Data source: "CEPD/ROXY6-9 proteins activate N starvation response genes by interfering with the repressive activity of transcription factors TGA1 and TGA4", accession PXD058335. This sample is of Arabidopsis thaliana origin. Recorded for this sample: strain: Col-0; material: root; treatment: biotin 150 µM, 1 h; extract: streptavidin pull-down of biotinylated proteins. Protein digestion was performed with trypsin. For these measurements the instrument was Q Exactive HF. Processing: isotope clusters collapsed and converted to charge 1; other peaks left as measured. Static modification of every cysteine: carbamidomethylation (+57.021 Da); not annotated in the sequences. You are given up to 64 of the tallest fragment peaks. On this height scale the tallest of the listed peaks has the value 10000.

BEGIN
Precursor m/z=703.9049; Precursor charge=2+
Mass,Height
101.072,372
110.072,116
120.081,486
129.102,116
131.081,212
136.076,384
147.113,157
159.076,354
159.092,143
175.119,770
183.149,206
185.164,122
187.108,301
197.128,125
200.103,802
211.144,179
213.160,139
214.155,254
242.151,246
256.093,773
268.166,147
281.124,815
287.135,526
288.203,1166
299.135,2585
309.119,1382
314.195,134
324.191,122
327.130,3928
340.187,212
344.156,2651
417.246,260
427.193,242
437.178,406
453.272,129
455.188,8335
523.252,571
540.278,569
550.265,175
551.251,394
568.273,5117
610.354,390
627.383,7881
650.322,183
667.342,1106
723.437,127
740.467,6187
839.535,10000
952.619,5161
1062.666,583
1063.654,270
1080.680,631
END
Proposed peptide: (pyro)-QGSAQIVLPLELR - high
Monoisotopic mass: 1405.7929 Da | Precursor error: +1.7 ppm | Cleavages seen: 9 of 12 | Neutral mass: 1405.795 Da
Peak assignments:
| m/z | ion |
|---|---|
| 101.072 | imm(Q) |
| 131.081 | int(SA-CO) |
| 159.076 | int(SA) |
| 175.119 | y1 |
| 183.149 | int(LP-CO) |
| 185.164 | int(IV-CO) |
| 200.103 | int(AQ) |
| 211.144 | int(LP) |
| 213.160 | int(IV) |
| 214.155 | int(QI-CO) |
| 242.151 | int(QI) |
| 256.093 | b3 |
| 287.135 | int(SAQ) |
| 288.203 | y2 |
| 299.135 | a4 |
| 309.119 | b4-H2O |
| 327.130 | b4 |
| 340.187 | int(PLE) |
| 344.156 | int(GSAQ) |
| 417.246 | y3 |
| 427.193 | a5 |
| 437.178 | b5-H2O |
| 453.272 | int(LPLE) |
| 455.188 | b5 |
| 540.278 | a6 |
| 550.265 | b6-H2O |
| 551.251 | b6-NH3 |
| 568.273 | b6 |
| 610.354 | y5-NH3 |
| 627.383 | y5 |
| 667.342 | b7 |
| 723.437 | y6-NH3 |
| 740.467 | y6 |
| 839.535 | y7 |
| 952.619 | y8 |
| 1062.666 | y9-H2O |
| 1063.654 | y9-NH3 |
| 1080.680 | y9 |